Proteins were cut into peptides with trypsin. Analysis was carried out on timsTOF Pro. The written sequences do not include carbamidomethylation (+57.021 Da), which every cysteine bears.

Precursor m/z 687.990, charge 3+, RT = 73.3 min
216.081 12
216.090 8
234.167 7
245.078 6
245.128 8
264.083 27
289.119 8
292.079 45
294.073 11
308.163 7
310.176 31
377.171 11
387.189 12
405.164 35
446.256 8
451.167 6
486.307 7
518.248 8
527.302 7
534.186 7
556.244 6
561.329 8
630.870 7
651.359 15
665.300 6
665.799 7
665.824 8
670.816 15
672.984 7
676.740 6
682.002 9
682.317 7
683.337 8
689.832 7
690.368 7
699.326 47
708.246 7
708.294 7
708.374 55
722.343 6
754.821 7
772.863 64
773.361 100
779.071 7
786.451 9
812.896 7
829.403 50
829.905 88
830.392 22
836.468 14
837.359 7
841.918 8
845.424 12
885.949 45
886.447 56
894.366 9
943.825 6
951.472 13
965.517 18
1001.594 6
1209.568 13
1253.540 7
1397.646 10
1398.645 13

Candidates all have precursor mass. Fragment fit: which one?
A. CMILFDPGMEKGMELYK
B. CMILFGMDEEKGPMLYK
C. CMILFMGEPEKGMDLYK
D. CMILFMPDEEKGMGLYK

B, CMILFGMDEEKGPMLYK.

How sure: 99%
Fragment matches: [(245.078, "int. DE"), (264.083, "a2"), (292.079, "b2"), (310.176, "y2"), (377.171, "a3"), (387.189, "int. EEK"), (405.164, "b3"), (451.167, "int. FGMD"), (518.248, "b4"), (651.359, "y5"), (670.816, "y11^2"), (682.317, "prec-NH3^3"), (699.326, "y12^2"), (708.374, "y6"), (722.343, "b6"), (772.863, "y13^2"), (773.361, "y13^2 13C"), (829.403, "y14^2"), (829.905, "y14^2 13C"), (836.468, "y7"), (885.949, "y15^2"), (886.447, "y15^2 13C"), (951.472, "y16^2"), (965.517, "y8"), (1209.568, "y10"), (1397.646, "y12"), (1398.645, "y12 13C")]